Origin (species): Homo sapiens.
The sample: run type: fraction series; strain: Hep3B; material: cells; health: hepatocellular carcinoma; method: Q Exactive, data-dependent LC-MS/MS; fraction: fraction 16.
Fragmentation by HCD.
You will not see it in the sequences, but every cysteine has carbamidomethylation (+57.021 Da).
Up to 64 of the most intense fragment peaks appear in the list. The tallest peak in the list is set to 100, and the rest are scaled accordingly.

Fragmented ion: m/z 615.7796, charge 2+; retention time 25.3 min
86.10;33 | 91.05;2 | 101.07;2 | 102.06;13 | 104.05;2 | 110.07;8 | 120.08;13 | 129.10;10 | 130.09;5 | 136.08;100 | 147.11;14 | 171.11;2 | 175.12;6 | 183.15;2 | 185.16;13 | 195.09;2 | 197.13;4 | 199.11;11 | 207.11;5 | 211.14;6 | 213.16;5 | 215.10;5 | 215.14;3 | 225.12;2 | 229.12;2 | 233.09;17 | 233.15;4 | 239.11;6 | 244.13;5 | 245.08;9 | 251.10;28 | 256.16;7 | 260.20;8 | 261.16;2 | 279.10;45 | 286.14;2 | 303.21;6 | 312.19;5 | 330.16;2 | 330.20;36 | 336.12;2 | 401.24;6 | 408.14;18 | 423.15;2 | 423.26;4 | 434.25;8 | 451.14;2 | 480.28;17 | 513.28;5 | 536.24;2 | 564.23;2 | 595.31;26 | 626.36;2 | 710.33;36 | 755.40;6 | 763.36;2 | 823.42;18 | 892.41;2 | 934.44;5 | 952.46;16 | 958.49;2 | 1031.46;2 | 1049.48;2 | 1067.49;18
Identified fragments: 147.11 (y_1 +K) | 260.20 (y_2 +L) | 423.26 (y_3 +Y) | 480.28 (y_4 +G) | 595.31 (y_5 +N[Deamidated]) | 710.33 (y_6 +D) | 823.42 (y_7 +I) | 952.46 (y_8 +E) | 1067.49 (y_9 +D) | 279.10 (b_2 +YD) | 408.14 (b_3 +E) | 129.10 (y_1-18) | 130.09 (y_1-17) | 934.44 (y_8-18) | 1049.48 (y_9-18) | 251.10 (a_2) | 229.12 (int(ID)) | 245.08 (int(DE)) | 336.12 (int(N[Deamidated]GY)) | 451.14 (int(DN[Deamidated]GY)) | 86.10 (L/I immonium) | 102.06 (E immonium) | 136.08 (Y immonium)
ID: YDEIDN[Deamidated]GYLK 0.99
Modified residues: deamidation on N6
Error: -0.4 ppm
Explained intensity: 65%
Bonds covered: 9 of 9
Precursor neutral mass: 1229.545 Da
Residues whose order the peaks leave open: none